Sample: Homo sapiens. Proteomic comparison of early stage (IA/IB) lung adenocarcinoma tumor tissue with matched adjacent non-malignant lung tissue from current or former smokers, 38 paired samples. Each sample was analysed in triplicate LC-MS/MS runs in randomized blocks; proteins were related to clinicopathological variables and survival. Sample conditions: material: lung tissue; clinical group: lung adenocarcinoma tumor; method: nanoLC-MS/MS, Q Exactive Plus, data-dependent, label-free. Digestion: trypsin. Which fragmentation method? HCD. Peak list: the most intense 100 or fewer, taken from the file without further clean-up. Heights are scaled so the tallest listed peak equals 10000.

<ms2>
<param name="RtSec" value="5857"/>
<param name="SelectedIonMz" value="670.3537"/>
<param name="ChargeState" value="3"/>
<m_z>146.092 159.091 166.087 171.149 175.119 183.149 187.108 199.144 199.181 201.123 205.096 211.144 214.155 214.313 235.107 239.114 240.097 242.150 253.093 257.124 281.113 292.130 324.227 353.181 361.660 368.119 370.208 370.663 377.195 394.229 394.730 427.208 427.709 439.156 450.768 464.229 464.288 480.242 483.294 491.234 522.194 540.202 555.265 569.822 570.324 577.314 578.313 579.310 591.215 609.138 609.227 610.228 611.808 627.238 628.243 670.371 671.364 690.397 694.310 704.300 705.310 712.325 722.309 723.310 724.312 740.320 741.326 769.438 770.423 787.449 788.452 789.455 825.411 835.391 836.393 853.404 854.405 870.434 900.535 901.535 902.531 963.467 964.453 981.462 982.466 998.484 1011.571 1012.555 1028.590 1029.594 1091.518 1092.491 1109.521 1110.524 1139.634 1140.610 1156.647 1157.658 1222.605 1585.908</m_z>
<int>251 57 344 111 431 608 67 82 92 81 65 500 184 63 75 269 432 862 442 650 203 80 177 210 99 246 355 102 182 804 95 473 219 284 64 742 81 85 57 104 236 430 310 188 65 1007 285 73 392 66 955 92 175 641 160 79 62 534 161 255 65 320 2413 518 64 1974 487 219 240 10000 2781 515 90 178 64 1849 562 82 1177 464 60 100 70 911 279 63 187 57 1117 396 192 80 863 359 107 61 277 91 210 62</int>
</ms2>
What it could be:
1. DHN[+0.9840]ATSILQQLPLLSAMR (99%)
Molecular formula: C86H145N25O28S
Monoisotopic mass: 2008.0412 Da
Cleavages seen: 15 of 17
Precursor neutral mass: 2008.039 Da
Order taken from the database: D1-H2, A16-M17
Fragment annotation:
175.119  y1
183.149  internal LP-CO
201.123  internal SI
211.144  internal LP
214.155  internal LQ-CO
242.150  internal LQ
253.093  b2
257.124  internal QQ
324.227  internal LPL
361.660  b7-H2O²⁺
368.119  b3
370.208  internal LQQ
370.663  b7²⁺
377.195  y3
394.229  y7²⁺
394.730  y7²⁺ iso1
427.208  b8²⁺
427.709  b8²⁺ iso1
439.156  b4
450.768  y8²⁺
464.229  y4
483.294  internal ILQQ
491.234  b9²⁺
522.194  b5-H2O
540.202  b5
555.265  b10²⁺
569.822  y10-H2O²⁺
570.324  y10-H2O²⁺ iso1
577.314  y5
578.313  y5 iso1
609.227  b6-H2O
610.228  b6-H2O iso1
611.808  b11²⁺
627.238  b6
628.243  b6 iso1
690.397  y6
712.325  a7
722.309  b7-H2O
723.310  b7-H2O iso1
724.312  b7-H2O iso2
740.320  b7
741.326  b7 iso1
769.438  y7-H2O
770.423  y7-NH3
787.449  y7
788.452  y7 iso1
789.455  y7 iso2
825.411  a8
835.391  b8-H2O
836.393  b8-H2O iso1
853.404  b8
854.405  b8 iso1
900.535  y8
901.535  y8 iso1
902.531  y8 iso2
981.462  b9
982.466  b9 iso1
1011.571  y9-NH3
1028.590  y9
1029.594  y9 iso1
1091.518  b10-H2O
1092.491  b10-NH3
1109.521  b10
1110.524  b10 iso1
1139.634  y10-NH3
1156.647  y10
1157.658  y10 iso1
1222.605  b11